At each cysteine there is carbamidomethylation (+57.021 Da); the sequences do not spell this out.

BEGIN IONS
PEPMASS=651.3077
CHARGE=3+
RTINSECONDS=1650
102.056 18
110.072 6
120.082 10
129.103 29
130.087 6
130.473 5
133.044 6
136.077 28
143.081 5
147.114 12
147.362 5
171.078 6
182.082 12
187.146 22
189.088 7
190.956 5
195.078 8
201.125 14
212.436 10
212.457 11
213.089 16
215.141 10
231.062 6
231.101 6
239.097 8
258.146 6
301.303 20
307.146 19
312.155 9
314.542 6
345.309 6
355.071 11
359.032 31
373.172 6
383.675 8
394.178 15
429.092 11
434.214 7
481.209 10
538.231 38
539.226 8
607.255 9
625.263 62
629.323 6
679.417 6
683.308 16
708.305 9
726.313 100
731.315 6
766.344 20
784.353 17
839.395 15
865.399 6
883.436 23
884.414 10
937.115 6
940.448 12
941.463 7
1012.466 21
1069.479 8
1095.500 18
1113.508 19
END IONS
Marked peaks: y(7)+ = 726.31, y(6)+ = 625.26, y(5)+ = 538.23, y(1)-H2O+ = 129.10, imm. Y = 136.08, b(7)+ = 883.44, internal TI-CO = 187.15, b(8)+ = 1012.47, b(6)-H2O+ = 766.34, b(9)+ = 1113.51, y(2)+ = 307.15, b(9)-H2O+ = 1095.50, imm. E = 102.06, b(6)+ = 784.35, b(5)+ = 683.31, y(3)+ = 394.18, y(8)+ = 839.40, internal TV = 201.13, y(1)+ = 147.11, y(9)+ = 940.45, y(4)+ = 481.21, internal TI = 215.14, imm. F = 120.08, y(7)-H2O+ = 708.31, y(6)-H2O+ = 607.26, b(6)-H2O++ = 383.68, y(10)+ = 1069.48, internal TS = 189.09, imm. C(cam) = 133.04, y(1)-NH3+ = 130.09, internal TS-H2O = 171.08, b(3)+ = 373.17, b(2)+ = 258.15
Proposed peptide: KEDFYTVETITSGSSCK (prob. 99%)
Precursor error: +6.8 ppm
Intensity explained: 71%
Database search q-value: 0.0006
Taxon: Homo sapiens

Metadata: Origin (species): Homo sapiens. Sample details: material: explant culture medium; clinical group: normal (Collins grade 0-1); treatment: no treatment; time: pooled medium days 3-21; medium: low-glucose phenol red-free DMEM. The protease used was trypsin. Instrument: Q Exactive HF-X (fragmentation by HCD).